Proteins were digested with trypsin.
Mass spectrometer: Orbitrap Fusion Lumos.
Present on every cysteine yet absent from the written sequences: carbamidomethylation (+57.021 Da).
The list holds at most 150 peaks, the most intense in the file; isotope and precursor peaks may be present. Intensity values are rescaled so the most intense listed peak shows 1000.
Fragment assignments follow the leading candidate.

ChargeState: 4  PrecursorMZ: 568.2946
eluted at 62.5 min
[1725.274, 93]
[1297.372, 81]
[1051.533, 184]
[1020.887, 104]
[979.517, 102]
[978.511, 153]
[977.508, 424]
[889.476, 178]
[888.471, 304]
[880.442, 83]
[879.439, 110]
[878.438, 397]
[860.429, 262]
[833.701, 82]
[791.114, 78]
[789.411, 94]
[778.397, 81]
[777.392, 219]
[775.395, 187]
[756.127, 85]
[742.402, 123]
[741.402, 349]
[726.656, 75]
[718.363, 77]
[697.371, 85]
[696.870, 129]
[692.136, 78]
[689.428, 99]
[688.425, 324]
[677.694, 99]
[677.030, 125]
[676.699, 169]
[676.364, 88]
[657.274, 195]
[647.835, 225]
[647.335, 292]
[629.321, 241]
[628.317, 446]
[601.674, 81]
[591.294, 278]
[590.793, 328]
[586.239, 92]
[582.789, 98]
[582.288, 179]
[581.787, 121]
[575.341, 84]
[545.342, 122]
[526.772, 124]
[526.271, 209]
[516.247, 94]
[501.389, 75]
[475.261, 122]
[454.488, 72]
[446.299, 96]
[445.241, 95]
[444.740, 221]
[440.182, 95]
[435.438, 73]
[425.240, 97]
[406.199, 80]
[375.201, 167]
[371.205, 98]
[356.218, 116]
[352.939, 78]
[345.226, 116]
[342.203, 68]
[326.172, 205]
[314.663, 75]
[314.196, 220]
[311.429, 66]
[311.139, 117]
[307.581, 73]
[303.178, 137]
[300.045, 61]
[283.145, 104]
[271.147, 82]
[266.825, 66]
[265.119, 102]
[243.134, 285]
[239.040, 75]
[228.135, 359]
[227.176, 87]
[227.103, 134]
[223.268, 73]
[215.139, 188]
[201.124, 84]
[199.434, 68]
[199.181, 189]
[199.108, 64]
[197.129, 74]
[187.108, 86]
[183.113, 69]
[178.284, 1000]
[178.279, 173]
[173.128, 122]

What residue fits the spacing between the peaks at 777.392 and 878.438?
It works out to 101.046, which fits threonine (T) (residue mass 101.048).

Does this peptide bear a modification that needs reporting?
No, none to report.

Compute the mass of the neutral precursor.
It comes to 2269.149 Da, via (m/z − 1.00728) × 4.

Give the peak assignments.
- y3 +GAR, 303.18
- y5^2 +TH, 271.15
- y6 +S, 628.32
- y6^2, 314.66
- y7 +I, 741.40
- y7^2, 371.21
- y8 +F, 888.47
- y8^2, 444.74
- y9 +Y, 1051.53
- y9^2, 526.27
- y10^2 +E, 590.79
- y11^2 +L, 647.34
- y12^2 +V, 696.87
- b7, 777.39
- b8 +T, 878.44
- b9 +V, 977.51
- y10-H2O^2, 581.79
- b8-H2O, 860.43
- int. VLE, 342.20
- int. LEY, 406.20
- int. EYF, 440.18
- y8^2 13C, 445.24
- y9^2 13C, 526.77
- y10^2 13C, 591.29
- y6 13C, 629.32
- y11^2 13C, 647.84
- y12^2 13C, 697.37
- y7 13C, 742.40
- b7 13C, 778.40
- b8 13C, 879.44
- b8 13C2, 880.44
- y8 13C, 889.48
- b9 13C, 978.51
- b9 13C2, 979.52

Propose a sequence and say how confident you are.
SSFREGLTVLEYFISTHGAR
Confidence: almost certain
Could also be: none close

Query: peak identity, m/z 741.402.
m/z 741.402 corresponds to y7, i.e. the last 7 residues (ISTHGAR), charge 1+.

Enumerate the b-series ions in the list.
b7, b8 and b9.

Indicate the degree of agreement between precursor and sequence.
Theoretical m/z = 568.2946, thus error = +0.1 ppm.

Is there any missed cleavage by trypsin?
Missed cleavage count: 1; located after R4.